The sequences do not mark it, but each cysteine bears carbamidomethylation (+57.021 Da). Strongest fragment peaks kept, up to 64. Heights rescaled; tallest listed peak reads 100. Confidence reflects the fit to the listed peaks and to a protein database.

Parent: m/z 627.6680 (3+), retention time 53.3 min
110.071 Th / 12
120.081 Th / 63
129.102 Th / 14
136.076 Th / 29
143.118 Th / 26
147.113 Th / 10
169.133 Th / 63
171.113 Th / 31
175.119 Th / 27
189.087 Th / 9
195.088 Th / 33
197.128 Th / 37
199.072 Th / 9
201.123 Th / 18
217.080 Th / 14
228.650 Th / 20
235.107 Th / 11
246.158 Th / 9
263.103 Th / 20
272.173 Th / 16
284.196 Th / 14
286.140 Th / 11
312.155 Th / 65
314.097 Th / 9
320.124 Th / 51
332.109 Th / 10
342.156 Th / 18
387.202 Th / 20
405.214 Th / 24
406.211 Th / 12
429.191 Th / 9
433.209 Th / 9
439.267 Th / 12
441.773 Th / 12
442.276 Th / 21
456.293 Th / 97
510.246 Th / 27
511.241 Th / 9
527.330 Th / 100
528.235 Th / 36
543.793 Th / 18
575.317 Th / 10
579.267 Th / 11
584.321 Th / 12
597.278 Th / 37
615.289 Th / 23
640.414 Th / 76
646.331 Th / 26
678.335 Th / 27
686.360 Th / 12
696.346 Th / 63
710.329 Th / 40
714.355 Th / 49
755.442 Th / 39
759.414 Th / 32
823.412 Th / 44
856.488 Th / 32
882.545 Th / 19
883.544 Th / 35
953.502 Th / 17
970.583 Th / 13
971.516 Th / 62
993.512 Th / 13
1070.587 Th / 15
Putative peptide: GHFSVSVPVDTDIAPIAR [99%]
Elemental formula: C84H133N23O26 | Calculated monoisotopic mass: 1879.9792 Da | Matched intensity: 63% | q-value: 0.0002 | From protein: Alpha-2-macroglobulin (A2M, A0ABI7YCN6) | Location: 511-528 | Protein's organism: Felis catus | Residues the ladder does not order: G1-H2, V5-S6, P15-I16
Peaks accounted for: 110.071 immonium H, 120.081 immonium F, 169.133 VP-CO internal, 175.119 y1+, 189.087 DT-CO internal, 195.088 b2+, 197.128 VP internal, 199.072 DT-H2O internal, 217.080 DT internal, 228.650 y4++, 235.107 FS internal, 246.158 y2+, 312.155 PVD internal, 314.097 DTD-H2O internal, 332.109 DTD internal, 342.156 b3+, 406.211 b8++, 429.191 b4+, 439.267 y4-NH3+, 456.293 y4+, 510.246 b5-H2O+, 527.330 y5+, 575.317 y11-H2O++, 584.321 y11++, 597.278 b6-H2O+, 615.289 b6+, 640.414 y6+, 686.360 a7+, 696.346 b7-H2O+, 714.355 b7+, 755.442 y7+, 856.488 y8+, 953.502 y9-H2O+, 971.516 y9+, 1070.587 y10+

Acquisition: Source organism: Felis catus. The sample: strain: domestic short hair; material: kidney; health: AA amyloidosis with renal failure; setting: animal shelter. Protein cleavage by trypsin. Fragmentation by HCD; spectra measured on Q Exactive.